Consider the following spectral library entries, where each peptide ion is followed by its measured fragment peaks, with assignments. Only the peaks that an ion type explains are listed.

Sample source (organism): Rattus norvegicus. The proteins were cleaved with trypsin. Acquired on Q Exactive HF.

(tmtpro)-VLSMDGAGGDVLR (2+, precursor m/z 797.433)
158.092  2 (y1-NH3)
175.119  13 (y1)
271.176  2 (y2-NH3)
288.203  2 (y2)
305.214  9 (whole tag)
376.288  6 (a1)
387.271  16 (y3)
404.283  14 (b1)
517.367  6 (b2)
604.399  4 (b3)
735.440  2 (b4)
744.400  47 (y8)
788.428  3 (parent-H2O²⁺)
850.465  10 (b5)
859.426  4 (y9)
907.486  3 (b6)
978.526  3 (b7)
990.467  3 (y10)
1077.499  10 (y11)
1190.583  18 (y12)
1207.595  10 (b10)
1306.664  2 (b11)
1593.859  100 (parent)
Assignment confidence: 0.99

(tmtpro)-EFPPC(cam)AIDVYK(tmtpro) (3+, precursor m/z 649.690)
120.081  12 (imm F)
136.076  12 (imm Y)
305.215  11 (whole tag)
406.262  4 (a1)
434.257  19 (b1)
451.320  37 (y1)
553.330  6 (a2)
557.239  4 (int(PC(cam)AID))
581.326  100 (b2)
614.384  50 (y2)
654.292  12 (int(PPC(cam)AID))
678.379  27 (b3)
713.453  11 (y3)
775.431  4 (b4)
828.479  20 (y4)
935.461  16 (b5)
1006.499  16 (b6)
Assignment confidence: 0.99

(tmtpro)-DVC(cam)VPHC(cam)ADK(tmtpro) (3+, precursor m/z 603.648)
110.071  25 (imm H)
207.124  22 (int(PH-CO))
235.119  30 (int(PH))
298.097  4 (int(HC(cam)))
305.214  13 (whole tag)
395.149  6 (int(PHC(cam)))
420.241  22 (b1)
451.320  30 (y1)
519.310  32 (b2)
566.347  21 (y2)
581.213  8 (int(PHC(cam)AD))
637.384  38 (y3)
651.345  13 (a3)
679.341  100 (b3)
679.812  5 (b9²⁺)
750.412  26 (a4)
778.408  96 (b4)
797.414  66 (y4)
934.473  38 (y5)
984.526  8 (a6)
1012.518  21 (b6)
1031.526  64 (y6)
1144.556  11 (a7)
1172.550  5 (b7)
1243.582  3 (b8)
1808.931  23 (parent)
Assignment confidence: 0.99